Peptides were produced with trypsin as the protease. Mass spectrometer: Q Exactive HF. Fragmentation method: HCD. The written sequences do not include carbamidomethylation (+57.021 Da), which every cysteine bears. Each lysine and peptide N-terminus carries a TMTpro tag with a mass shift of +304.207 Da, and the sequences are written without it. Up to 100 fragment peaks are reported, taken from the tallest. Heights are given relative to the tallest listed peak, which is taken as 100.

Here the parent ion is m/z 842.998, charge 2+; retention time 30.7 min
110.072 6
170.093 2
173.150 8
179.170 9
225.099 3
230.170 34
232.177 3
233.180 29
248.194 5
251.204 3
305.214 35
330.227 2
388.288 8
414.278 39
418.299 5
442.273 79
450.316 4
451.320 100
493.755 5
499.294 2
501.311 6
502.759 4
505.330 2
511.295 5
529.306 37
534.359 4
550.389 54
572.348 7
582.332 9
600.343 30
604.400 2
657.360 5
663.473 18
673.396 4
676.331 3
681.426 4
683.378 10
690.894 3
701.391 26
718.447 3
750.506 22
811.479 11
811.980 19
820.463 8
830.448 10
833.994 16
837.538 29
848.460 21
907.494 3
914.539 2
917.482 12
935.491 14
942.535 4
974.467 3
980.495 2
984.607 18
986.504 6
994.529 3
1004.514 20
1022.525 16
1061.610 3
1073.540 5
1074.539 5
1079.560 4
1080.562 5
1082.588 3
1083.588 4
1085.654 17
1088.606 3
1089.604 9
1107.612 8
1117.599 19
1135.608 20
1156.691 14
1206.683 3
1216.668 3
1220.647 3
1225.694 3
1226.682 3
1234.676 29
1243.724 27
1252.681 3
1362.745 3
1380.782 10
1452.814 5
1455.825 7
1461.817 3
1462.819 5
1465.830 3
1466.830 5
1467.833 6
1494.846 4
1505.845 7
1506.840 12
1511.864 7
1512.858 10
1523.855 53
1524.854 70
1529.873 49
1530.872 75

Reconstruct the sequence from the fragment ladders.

The precursor appears at m/z 842.998 with charge 2+; its neutral mass is 1683.981 Da.

y ions in order from the C-terminus, measured from water plus a proton (19.018):
y1 451.320: +432.302 = K(+304.21)
y2 550.389: +99.069 = V
y3 663.473: +113.084 = L/I
y4 750.506: +87.033 = S
y5 837.538: +87.032 = S
y6 984.607: +147.069 = F
y7 1085.654: +101.047 = T
y8 1156.691: +71.037 = A
y9 1243.724: +87.033 = S
The whole peptide (MH+) lies 441.26 above the last y ion, matching H with the terminal +304.21

b ions read from the N-terminal end; the starting point is a proton (1.007):
b1 442.273: +441.266 = H with the terminal +304.21
b2 529.306: +87.033 = S
b3 600.343: +71.037 = A
b4 701.391: +101.048 = T
b5 848.460: +147.069 = F
b6 935.491: +87.031 = S
b7 1022.525: +87.034 = S
b8 1135.608: +113.083 = L/I
b9 1234.676: +99.068 = V
Delta mass, final b ion to full peptide (MH+ minus water): 432.30 = K(+304.21)

HSATFSSIVK, calculated mass 1683.981 Da, is the peptide that was matched. These steps cannot tell L from I.

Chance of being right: 99%
Assignments: 451.320 y1, 442.273 b1, 550.389 y2, 414.278 a1, 529.306 b2, 305.214 tag ion, 600.343 b3, 1234.676 b9, 837.538 y5, 1243.724 y9, 701.391 b4, 750.506 y4, 848.460 b5, 1004.514 b7-H2O, 1135.608 b8, 1117.599 b8-H2O, 663.473 y3, 984.607 y6, 1085.654 y7, 1022.525 b7, 833.994 p-H2O++, 935.491 b6, 1156.691 y8, 917.482 b6-H2O, 683.378 b4-H2O, 830.448 b5-H2O, 582.332 b3-H2O, 820.463 a5, 1107.612 a8, 572.348 a3, 501.311 a2, 110.072 Imm-H, 511.295 b2-H2O, 673.396 a4, 502.759 b7-H2O++, 907.494 a6, 1206.683 a9, 994.529 a7, 1216.668 b9-H2O
Likely interfering peptide: LSVNSHFM(+15.99)K/2 at m/z 843.98, with 505.330 b2, 604.400 b3, 718.447 b4, 942.535 b6, 1089.604 b7